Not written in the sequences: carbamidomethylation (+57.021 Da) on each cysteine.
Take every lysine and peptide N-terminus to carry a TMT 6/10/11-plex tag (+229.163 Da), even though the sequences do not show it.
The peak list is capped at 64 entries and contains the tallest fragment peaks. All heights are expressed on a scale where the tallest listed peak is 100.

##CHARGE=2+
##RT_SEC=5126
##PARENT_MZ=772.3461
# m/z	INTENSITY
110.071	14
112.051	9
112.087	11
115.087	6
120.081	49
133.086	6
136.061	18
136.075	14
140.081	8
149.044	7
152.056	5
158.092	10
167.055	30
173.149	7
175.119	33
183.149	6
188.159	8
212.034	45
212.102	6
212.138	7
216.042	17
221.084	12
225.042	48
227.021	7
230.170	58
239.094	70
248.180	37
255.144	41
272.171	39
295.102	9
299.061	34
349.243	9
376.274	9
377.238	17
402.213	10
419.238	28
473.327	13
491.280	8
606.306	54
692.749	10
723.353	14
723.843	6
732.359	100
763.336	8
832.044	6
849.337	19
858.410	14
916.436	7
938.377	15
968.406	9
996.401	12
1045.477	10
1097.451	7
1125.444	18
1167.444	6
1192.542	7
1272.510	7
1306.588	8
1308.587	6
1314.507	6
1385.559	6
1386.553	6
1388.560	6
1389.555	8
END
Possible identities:
- FNDY(+79.97)FEFPR - 99%
PTMs: phosphorylation on Y4
Formula: C68[13C]4H96N14[15N]O21P
Theoretical neutral mass: 1542.6747 Da
Error: +1.9 ppm
Share of listed intensity explained: 45%
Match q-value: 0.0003
Stretches of unproven order: none
Fragment ions: y1 = 175.119, y2 = 272.171, y3 = 419.238, y6 = 938.377, y8 = 1167.444, b1 = 377.238, b2 = 491.280, b3 = 606.306, b4 = 849.337, b5 = 996.401, b6 = 1125.444, b7 = 1272.510, y1-17 = 158.092, y2-17 = 255.144, y3-17 = 402.213, a1 = 349.243, a5 = 968.406, a6 = 1097.451, parent-98^2 = 723.353, parent-18^2 = 763.336, Imm-R-17 = 112.087, Imm-F = 120.081, Imm-Y = 136.075, Imm-Y(ph) = 216.042, tag ion = 230.170

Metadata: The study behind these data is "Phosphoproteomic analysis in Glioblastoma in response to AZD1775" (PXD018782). Sample organism: Homo sapiens. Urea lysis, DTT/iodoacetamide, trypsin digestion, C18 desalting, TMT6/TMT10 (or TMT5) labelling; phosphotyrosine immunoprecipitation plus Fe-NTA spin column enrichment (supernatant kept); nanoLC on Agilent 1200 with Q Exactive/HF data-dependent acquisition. Recorded for this sample: strain: patient-derived xenograft line GBM12; material: glioblastoma xenograft tumour tissue; health: glioblastoma; method: TMT10plex labelling. Protease for the digest: trypsin. Frag. method: HCD.